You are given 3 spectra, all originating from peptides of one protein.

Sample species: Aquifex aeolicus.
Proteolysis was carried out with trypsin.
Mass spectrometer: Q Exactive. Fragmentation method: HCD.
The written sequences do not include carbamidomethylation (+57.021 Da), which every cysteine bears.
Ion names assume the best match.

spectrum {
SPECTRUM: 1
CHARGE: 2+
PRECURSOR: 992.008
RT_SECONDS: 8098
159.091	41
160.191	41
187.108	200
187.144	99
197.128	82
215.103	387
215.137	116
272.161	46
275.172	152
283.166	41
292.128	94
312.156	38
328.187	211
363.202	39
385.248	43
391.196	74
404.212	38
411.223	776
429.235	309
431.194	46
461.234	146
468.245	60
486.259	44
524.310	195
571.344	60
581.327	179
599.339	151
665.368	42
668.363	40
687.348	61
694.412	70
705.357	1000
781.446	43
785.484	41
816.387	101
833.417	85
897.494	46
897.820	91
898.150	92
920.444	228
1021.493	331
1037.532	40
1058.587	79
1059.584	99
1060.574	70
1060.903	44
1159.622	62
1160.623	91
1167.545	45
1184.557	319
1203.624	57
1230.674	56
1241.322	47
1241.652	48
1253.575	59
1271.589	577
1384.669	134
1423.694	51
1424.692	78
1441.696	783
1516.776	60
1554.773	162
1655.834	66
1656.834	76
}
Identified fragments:
mz,ion
275.17,y_3+ +GAK
404.21,y_4+ +E
461.23,y_5+ +G
705.36,y_7+ +PF
833.42,y_8+ +Q
920.44,y_9+ +S
1021.49,y_10+ +T
1184.56,y_11+ +Y
1271.59,y_12+ +S
1384.67,y_13+ +L
1441.70,y_14+ +G
1554.77,y_15+ +I
1655.83,y_16+ +T
215.10,b_2+ +DV
328.19,b_3+ +L
429.24,b_4+ +T
599.34,b_6+ +IG
687.35,y_7-H2O+
816.39,y_8-NH3+
1167.55,y_11-NH3+
1253.58,y_12-H2O+
1423.69,y_14-H2O+
411.22,b_4-H2O+
524.31,b_5-H2O+
581.33,b_6-H2O+
694.41,b_7-H2O+
781.45,b_8-H2O+
187.11,a_2+
571.34,a_6+
187.14,internal LT-CO
197.13,internal LT-H2O
215.14,internal LT
272.16,internal TIG
431.19,internal PFGE
1424.69,y_14-H2O+ 13C
1656.83,y_16+ 13C
Proposed peptides: {"DVLTIGLSYTSQPFGEGAK": "99%"}
Probable co-eluting peptide: GAYVIADTEGKPDVVIIATGSEVQVALGAK/3 at m/z 991.20, with b_3+ 292.13, b_4+ 391.20, y_8+ 785.48, y_11+ 1058.59, y_13+ 1230.67

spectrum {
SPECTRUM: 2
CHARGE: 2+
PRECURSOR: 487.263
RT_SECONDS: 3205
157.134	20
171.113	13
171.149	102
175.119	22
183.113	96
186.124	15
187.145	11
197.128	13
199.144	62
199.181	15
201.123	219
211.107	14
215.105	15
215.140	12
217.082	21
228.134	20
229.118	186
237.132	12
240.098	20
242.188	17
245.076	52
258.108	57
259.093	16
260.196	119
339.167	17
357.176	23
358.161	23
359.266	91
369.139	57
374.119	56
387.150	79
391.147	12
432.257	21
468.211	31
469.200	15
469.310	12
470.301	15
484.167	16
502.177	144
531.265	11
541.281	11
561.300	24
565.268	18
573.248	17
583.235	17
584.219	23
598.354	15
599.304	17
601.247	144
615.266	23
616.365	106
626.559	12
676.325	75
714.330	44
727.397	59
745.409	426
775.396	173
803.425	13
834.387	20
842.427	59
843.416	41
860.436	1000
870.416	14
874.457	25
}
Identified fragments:
mz,ion
260.20,y_2+ +LK
359.27,y_3+ +V
616.37,y_5+ +EQ
745.41,y_6+ +E
860.44,y_7+ +D
229.12,b_2+ +ID
358.16,b_3+ +E
615.27,b_5+ +EQ
714.33,b_6+ +V
242.19,y_2-H2O+
469.31,y_4-H2O+
470.30,y_4-NH3+
598.35,y_5-H2O+
727.40,y_6-H2O+
842.43,y_7-H2O+
843.42,y_7-NH3+
211.11,b_2-H2O+
201.12,a_2+
217.08,internal DE-CO
228.13,internal QV
240.10,internal EQ-H2O
245.08,internal DE
258.11,internal EQ
259.09,internal EE
339.17,internal EQV-H2O
357.18,internal EQV
369.14,internal EEQ-H2O
374.12,internal DEE
387.15,internal EEQ
502.18,internal DEEQ
Proposed peptides: {"IDEEQVLK": "99%"}

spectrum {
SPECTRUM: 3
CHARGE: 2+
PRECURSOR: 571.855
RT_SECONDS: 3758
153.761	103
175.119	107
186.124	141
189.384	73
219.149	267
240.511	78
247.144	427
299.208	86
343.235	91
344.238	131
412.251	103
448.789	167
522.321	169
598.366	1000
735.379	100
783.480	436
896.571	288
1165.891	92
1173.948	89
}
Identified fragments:
mz,ion
175.12,y_1+ +R
598.37,y_6+
783.48,y_8+ +GK
896.57,y_9+ +L
448.79,y_9++
522.32,y_10++ +F
247.14,b_2+ +VF
219.15,a_2+
186.12,internal GK
299.21,internal LGK
Proposed peptides: {"VFLGKPALAAR": "99%"}

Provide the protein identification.
Porin (aq_1862, O67714).

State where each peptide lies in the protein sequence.
IDEEQVLK (28-35), DVLTIGLSYTSQPFGEGAK (237-255), VFLGKPALAAR (310-320).

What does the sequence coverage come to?
10%, that is 38 of 385 residues.